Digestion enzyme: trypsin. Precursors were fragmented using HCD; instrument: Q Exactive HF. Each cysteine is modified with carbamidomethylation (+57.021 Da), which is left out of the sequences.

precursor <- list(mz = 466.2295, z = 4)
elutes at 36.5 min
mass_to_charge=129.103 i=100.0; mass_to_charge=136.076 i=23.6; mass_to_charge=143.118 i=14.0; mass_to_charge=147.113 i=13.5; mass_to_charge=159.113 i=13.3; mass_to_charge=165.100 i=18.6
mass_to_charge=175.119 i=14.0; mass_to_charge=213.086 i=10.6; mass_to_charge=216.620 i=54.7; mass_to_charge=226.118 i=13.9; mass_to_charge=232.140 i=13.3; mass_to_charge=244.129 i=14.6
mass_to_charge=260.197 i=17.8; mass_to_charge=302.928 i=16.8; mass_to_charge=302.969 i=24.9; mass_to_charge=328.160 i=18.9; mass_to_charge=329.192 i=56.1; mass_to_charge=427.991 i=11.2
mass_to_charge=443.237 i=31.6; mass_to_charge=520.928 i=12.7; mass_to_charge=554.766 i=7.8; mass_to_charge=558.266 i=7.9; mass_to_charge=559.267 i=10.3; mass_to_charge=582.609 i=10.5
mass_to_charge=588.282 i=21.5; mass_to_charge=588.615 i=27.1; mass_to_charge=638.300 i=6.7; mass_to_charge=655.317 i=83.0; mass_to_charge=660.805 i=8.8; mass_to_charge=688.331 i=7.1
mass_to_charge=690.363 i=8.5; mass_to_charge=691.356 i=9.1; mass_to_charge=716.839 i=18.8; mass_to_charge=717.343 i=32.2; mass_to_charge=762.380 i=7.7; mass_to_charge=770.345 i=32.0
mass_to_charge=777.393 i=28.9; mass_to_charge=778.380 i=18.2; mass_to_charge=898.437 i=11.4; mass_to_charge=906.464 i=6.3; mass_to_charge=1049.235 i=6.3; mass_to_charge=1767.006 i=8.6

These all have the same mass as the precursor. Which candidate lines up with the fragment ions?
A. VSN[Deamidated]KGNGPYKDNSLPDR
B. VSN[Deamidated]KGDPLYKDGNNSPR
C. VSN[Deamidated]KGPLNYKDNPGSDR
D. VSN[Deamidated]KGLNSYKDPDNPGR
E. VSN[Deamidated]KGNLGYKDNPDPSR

Select D (VSN[Deamidated]KGLNSYKDPDNPGR). b and y ions with a match: 8 for A, 7 for B, 7 for C, 16 for D and 7 for E.

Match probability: 0.85
Identified fragments: {"immonium Y": 136.076, "a2+": 159.113, "y3++": 165.100, "y1+": 175.119, "int(DP)": 213.086, "y2+": 232.140, "b5++": 244.129, "y6++": 328.160, "y3+": 329.192, "y4+": 443.237, "y14+++": 520.928, "y5+": 558.266, "y15+++": 559.267, "y16+++": 588.282, "y16+++ isotope": 588.615, "y6+": 655.317, "y12++": 688.331, "y13++": 716.839, "y13++ isotope": 717.343, "y7+": 770.345, "y8+": 898.437}